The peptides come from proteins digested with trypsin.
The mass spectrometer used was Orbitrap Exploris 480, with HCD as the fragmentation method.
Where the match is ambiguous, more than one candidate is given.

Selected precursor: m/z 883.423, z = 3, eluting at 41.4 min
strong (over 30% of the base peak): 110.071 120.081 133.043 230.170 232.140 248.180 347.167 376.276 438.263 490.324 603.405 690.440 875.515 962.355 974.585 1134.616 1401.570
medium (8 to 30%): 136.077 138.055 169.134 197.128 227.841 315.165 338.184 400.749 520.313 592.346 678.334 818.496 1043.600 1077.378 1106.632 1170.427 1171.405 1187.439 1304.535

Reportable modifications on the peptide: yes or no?
Yes. Reportable: a TMT 6/10/11-plex tag on the N-terminus, carbamidomethylation on C8, carbamidomethylation on C14, carbamidomethylation on C16 and deamidation on N19.

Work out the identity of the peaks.
| m/z | ion |
|---|---|
| 110.071 | H immonium |
| 120.081 | F immonium |
| 133.043 | C(cam) immonium |
| 169.134 | internal PV-CO |
| 197.128 | internal PV |
| 230.170 | whole tag |
| 232.140 | y2 |
| 347.167 | y3 |
| 490.324 | b2 |
| 603.405 | b3 |
| 690.440 | b4 |
| 818.496 | b5 |
| 875.515 | b6 |
| 962.355 | y8 |
| 974.585 | b7 |
| 1077.378 | y9 |
| 1134.616 | b8 |
| 1187.439 | y10-H2O |
| 1401.570 | y12 |

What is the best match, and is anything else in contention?
(+229.16)-FLLSQGVC(+57.02)IPVQDC(+57.02)GC(+57.02)THN(+0.98)GR, firm, 99%